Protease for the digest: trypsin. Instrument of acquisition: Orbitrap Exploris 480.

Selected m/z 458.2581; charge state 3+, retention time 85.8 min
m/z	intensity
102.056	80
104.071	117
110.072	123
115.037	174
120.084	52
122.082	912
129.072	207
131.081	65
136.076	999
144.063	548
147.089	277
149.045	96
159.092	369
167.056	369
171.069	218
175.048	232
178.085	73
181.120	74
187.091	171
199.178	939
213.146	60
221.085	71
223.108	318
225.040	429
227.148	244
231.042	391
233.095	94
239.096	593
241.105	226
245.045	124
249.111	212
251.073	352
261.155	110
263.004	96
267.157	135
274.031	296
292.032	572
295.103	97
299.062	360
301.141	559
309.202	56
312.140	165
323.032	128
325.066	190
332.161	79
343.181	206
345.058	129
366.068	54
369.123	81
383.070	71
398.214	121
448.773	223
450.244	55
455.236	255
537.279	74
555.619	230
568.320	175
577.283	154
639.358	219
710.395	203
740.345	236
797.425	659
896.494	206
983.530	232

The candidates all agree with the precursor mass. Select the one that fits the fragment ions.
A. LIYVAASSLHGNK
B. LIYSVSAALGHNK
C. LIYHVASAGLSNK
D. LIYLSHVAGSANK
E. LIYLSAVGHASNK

B
How many b and y ions match? 5 for A, 10 for B, 3 for C, 3 for D and 3 for E.

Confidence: 99%
Annotated peaks:
  261.155 y(2)
  131.081 y(2)(2+)
  398.214 y(3)
  455.236 y(4)
  568.320 y(5)
  639.358 y(6)
  710.395 y(7)
  797.425 y(8)
  896.494 y(9)
  983.530 y(10)
  199.178 a(2)
  110.072 immonium H
  136.076 immonium Y